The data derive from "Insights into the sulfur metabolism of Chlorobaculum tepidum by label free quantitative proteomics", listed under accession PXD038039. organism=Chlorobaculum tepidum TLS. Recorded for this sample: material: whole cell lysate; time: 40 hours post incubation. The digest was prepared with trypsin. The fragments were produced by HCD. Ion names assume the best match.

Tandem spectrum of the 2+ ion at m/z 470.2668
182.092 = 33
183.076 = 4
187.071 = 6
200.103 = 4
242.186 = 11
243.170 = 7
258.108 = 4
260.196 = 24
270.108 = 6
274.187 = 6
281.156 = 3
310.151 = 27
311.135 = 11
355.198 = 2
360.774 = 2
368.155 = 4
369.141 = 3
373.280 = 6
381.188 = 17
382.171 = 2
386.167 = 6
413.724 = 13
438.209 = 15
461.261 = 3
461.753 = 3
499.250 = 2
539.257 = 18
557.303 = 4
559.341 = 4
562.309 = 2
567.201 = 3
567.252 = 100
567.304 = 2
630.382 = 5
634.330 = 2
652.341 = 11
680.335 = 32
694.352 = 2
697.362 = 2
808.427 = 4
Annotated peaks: -
Proposed sequence: unknown